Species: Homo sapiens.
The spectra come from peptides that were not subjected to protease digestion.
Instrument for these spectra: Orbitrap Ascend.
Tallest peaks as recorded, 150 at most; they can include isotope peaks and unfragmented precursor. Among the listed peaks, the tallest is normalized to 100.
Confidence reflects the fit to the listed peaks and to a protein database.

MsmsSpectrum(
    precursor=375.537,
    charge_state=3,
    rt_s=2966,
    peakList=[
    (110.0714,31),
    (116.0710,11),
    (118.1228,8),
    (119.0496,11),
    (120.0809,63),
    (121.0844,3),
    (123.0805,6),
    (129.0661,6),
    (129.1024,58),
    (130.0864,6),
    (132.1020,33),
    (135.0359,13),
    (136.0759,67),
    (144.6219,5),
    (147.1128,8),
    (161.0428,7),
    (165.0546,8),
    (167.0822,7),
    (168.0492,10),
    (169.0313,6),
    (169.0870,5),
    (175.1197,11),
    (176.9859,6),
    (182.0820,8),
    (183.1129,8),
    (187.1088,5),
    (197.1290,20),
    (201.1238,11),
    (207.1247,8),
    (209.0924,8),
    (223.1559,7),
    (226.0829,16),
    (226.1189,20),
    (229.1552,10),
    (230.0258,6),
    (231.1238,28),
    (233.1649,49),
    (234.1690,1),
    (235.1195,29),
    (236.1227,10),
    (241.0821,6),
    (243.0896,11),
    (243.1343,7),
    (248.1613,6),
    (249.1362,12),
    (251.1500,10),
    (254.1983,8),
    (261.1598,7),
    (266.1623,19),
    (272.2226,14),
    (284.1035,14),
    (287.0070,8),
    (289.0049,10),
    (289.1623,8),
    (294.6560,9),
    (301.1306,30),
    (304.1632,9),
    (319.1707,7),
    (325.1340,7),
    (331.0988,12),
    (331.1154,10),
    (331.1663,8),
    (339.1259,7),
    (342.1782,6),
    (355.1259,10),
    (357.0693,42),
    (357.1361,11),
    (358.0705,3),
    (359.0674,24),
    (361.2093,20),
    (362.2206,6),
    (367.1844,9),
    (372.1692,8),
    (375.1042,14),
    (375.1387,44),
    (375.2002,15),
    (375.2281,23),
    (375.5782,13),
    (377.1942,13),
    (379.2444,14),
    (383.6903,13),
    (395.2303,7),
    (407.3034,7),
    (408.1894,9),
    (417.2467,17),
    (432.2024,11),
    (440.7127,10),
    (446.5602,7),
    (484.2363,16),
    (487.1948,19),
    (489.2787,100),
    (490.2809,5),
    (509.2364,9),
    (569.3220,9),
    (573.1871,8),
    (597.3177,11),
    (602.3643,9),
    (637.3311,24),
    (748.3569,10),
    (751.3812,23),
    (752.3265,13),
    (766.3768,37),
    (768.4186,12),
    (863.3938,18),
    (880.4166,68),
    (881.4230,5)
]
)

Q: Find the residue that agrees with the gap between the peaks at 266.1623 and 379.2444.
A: Difference 113.0821, in line with leucine or isoleucine (L/I) (residue mass 113.0841).

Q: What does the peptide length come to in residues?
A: 9 residues long.

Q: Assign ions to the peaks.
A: 132.10 y1 +I, 266.16 b2 +KH, 379.24 b3 +I, 637.33 b5 +EE, 319.17 b5^2, 766.38 b6 +E, 383.69 b6^2, 880.42 b7 +N, 440.71 b7^2, 249.14 b2-NH3, 362.22 b3-NH3, 748.36 b6-H2O, 863.39 b7-NH3, 432.20 b7-NH3^2, 509.24 internal-HIEE, 110.07 imm. H, 881.42 b7 iso1

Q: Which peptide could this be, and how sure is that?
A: KHIEEENLI
Est. probability: 99%
Could also be: none close